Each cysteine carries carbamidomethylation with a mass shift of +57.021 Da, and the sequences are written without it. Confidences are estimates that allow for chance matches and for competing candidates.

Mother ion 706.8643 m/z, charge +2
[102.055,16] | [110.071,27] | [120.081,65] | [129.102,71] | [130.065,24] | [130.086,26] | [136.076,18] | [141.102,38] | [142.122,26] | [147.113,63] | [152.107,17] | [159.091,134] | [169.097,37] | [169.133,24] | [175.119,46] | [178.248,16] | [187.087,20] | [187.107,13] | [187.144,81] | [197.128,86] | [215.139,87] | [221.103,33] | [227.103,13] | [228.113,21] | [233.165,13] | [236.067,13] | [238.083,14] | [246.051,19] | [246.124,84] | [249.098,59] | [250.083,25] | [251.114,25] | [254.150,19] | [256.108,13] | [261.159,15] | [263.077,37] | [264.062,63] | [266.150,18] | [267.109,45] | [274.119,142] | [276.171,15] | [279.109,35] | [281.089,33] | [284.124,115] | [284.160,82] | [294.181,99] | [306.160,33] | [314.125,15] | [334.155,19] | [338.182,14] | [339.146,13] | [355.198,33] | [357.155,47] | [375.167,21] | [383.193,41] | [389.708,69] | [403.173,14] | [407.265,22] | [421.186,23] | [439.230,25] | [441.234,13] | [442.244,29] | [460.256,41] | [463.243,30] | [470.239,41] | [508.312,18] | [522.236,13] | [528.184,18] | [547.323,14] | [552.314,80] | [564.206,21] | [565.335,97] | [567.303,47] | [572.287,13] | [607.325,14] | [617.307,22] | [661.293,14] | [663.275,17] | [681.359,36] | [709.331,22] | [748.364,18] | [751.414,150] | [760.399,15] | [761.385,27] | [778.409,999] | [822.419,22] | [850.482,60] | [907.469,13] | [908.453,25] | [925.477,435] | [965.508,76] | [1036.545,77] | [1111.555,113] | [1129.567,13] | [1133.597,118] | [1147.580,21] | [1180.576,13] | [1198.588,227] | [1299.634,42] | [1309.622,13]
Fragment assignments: {"y6": 778.41, "y7": 925.48, "y9": 1198.59, "internal-SW": 274.12, "W immonium": 159.09, "y8": 1111.56, "b2": 215.14, "b2-H2O": 197.13, "internal-SW-CO": 246.12, "b3-H2O": 284.16, "a2": 187.14, "y4": 552.31, "y6++": 389.71, "F immonium": 120.08, "internal-TSW-H2O": 357.16, "y1": 175.12, "y10": 1299.63, "b4-H2O": 470.24, "y5": 681.36, "internal-WF-CO": 306.16, "y7++": 463.24, "y6-NH3": 761.39, "y3": 439.23, "y7-NH3": 908.45, "internal-SWF": 421.19, "b5-H2O": 617.31, "internal-TSW": 375.17, "internal-WF": 334.16, "Y immonium": 136.08, "E immonium": 102.06, "y6-H2O": 760.40, "internal-SWF-H2O": 403.17, "y2": 338.18, "internal-TSWF": 522.24, "y9-H2O": 1180.58, "y7-H2O": 907.47, "internal-PELT": 441.23, "internal-PE": 227.10, "internal-SW-H2O": 256.11}
Candidate: LTSWFPELTYR
Confidence: 99%
Not ruled out: none close
Formula: C68H97N15O18
Theoretical neutral mass: 1411.7136 Da
Intensity explained: 60%
Bonds covered: 10 of 10
Protein match: Cytochrome c-type protein (nrfH, A0A0H5B1H6)
Taxon: Prevotella intermedia
Neutral mass: 1411.714 Da

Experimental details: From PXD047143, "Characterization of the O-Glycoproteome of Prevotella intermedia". The biological source of the sample is Prevotella intermedia ATCC 25611 = DSM 20706. Recorded for this sample: strain: ATCC 25611. The digesting enzyme was trypsin. The instrument was Orbitrap Fusion Lumos.